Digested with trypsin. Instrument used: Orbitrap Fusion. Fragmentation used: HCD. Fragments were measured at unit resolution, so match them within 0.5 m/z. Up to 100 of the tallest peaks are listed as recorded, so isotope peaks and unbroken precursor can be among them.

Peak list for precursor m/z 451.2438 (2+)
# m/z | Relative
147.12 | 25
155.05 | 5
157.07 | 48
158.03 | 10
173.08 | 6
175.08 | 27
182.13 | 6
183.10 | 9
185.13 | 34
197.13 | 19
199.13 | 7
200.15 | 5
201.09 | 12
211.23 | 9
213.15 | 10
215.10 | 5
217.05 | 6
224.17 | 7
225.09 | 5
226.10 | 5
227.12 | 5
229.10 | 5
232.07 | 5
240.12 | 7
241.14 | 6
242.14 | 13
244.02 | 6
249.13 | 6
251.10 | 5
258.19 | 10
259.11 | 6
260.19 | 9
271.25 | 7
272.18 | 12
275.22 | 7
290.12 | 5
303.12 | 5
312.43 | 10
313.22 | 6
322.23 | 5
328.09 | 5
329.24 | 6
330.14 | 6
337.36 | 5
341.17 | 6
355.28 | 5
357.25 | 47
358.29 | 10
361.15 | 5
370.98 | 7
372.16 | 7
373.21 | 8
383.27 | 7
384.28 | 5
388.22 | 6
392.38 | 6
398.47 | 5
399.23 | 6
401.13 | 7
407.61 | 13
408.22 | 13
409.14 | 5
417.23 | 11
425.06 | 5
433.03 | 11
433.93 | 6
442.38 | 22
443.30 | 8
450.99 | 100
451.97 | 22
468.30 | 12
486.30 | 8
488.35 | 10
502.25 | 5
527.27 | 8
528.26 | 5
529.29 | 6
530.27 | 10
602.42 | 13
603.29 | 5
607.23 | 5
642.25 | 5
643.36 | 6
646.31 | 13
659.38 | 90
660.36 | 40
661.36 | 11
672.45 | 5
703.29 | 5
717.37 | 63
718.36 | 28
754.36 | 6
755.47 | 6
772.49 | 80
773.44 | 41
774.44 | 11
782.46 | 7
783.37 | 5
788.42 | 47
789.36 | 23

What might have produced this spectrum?
LAAC(cam)EPLK [99%]

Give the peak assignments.
y1+ at 147.12 | a2+ at 157.07 | b2+ at 185.13 | y2-H2O+ at 242.14 | y2+ at 260.19 | y3+ at 357.25 | y3+ isotope at 358.29 | prec-H2O++ at 442.38 | y4-H2O+ at 468.30 | y4+ at 486.30 | b5-H2O+ at 527.27 | b6+ at 642.25 | y5+ at 646.31 | y6+ at 717.37 | y6+ isotope at 718.36 | b7+ at 755.47 | y7+ at 788.42 | y7+ isotope at 789.36